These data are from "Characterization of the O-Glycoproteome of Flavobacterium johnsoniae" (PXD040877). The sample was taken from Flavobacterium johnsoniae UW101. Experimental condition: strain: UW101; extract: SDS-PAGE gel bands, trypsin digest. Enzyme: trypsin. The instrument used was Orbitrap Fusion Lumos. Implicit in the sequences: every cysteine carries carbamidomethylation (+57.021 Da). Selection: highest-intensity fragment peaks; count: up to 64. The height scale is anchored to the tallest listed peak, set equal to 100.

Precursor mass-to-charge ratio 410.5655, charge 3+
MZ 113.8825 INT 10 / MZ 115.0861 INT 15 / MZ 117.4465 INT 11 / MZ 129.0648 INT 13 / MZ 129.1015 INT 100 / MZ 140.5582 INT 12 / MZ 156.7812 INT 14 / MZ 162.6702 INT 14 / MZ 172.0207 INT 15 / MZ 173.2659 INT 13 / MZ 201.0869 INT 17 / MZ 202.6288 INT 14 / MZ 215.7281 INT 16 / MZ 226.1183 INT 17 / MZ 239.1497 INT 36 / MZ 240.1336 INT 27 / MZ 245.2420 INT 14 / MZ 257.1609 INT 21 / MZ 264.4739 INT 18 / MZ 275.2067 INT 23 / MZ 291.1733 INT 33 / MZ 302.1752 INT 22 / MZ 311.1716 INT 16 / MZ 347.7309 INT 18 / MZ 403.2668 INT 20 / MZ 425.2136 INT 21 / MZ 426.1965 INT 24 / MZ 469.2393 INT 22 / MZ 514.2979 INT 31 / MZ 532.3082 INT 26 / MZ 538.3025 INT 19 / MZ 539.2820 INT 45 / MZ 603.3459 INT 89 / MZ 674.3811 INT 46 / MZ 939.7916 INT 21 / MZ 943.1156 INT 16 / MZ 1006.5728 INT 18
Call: QKADLAAEQKK
Reliability: 99%
Bonds covered: 6 of 10
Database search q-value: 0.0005
Source protein: OmpA/MotB domain protein (Fjoh_0831, A5FLP9)
Residues the ladder does not order: Q1-K2, A3-L5
Marked peaks:
MZ 113.8825 INT 10 n/a / MZ 115.0861 INT 15 n/a / MZ 117.4465 INT 11 n/a / MZ 129.0648 INT 13 n/a / MZ 129.1015 INT 100 y1-H2O / MZ 140.5582 INT 12 n/a / MZ 156.7812 INT 14 n/a / MZ 162.6702 INT 14 n/a / MZ 172.0207 INT 15 n/a / MZ 173.2659 INT 13 n/a / MZ 201.0869 INT 17 internal-AE / MZ 202.6288 INT 14 n/a / MZ 215.7281 INT 16 n/a / MZ 226.1183 INT 17 n/a / MZ 239.1497 INT 36 b2-H2O / MZ 240.1336 INT 27 b2-NH3 / MZ 245.2420 INT 14 n/a / MZ 257.1609 INT 21 b2 / MZ 264.4739 INT 18 n/a / MZ 275.2067 INT 23 y2 / MZ 291.1733 INT 33 n/a / MZ 302.1752 INT 22 y5(2+) / MZ 311.1716 INT 16 b3-NH3 / MZ 347.7309 INT 18 n/a / MZ 403.2668 INT 20 y3 / MZ 425.2136 INT 21 b4-H2O / MZ 426.1965 INT 24 b4-NH3 / MZ 469.2393 INT 22 b9-H2O(2+) / MZ 514.2979 INT 31 y4-H2O / MZ 532.3082 INT 26 y4 / MZ 538.3025 INT 19 b5-H2O / MZ 539.2820 INT 45 b5-NH3 / MZ 603.3459 INT 89 y5 / MZ 674.3811 INT 46 y6 / MZ 939.7916 INT 21 n/a / MZ 943.1156 INT 16 n/a / MZ 1006.5728 INT 18 n/a